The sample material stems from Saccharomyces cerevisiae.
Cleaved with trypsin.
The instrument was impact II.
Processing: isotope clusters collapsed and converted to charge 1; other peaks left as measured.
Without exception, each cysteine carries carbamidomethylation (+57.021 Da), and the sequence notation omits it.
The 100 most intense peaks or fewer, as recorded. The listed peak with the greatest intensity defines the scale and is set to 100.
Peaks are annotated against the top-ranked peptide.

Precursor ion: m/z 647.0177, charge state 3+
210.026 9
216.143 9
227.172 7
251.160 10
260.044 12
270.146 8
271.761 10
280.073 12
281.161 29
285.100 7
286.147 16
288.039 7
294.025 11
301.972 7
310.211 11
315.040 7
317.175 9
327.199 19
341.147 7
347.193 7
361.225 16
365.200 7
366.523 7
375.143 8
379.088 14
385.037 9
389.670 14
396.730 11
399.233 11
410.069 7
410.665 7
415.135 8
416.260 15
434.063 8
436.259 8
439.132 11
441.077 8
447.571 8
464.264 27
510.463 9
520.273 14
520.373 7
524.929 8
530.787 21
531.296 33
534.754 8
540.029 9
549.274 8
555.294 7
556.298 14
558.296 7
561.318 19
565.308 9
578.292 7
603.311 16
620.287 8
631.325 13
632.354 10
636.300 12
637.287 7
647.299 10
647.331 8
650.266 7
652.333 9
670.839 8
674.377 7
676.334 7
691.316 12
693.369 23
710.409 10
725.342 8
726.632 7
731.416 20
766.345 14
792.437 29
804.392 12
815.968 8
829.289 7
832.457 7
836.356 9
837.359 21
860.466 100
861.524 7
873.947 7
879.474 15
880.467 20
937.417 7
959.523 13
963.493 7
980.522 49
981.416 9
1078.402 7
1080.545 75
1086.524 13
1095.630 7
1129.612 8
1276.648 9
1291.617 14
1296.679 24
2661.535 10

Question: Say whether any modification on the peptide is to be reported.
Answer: No.

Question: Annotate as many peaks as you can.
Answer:
860.466: b8
980.522: y8
531.296: y9-18(2+)
792.437: y6
281.161: b5(2+)
464.264: b4
693.369: y5
530.787: b10(2+)
731.416: b7
561.318: b5
286.147: y2-17
879.474: y7
416.260: y3
959.523: b9
310.211: internal VPL
396.730: y6(2+)
399.233: y3-17
565.308: b11-18(2+)
1129.612: b11-18
347.193: y5(2+)
873.947: b16-18(2+)
963.493: y8-17
365.200: b3
676.334: y5-17

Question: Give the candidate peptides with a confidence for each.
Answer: HINVPLGEVTSVNYLQR
Reliability: 0.99

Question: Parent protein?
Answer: GTPase MTG2, mitochondrial (MTG2, P38860), residues 64 to 80.

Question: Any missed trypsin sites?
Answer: It has none.

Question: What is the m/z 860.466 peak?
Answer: m/z 860.466 represents b8, namely the first 8 residues (HINVPLGE), charge 1+.

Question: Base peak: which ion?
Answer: The ion b8 accounts for m/z 860.466: the first 8 residues (HINVPLGE), charge 1+.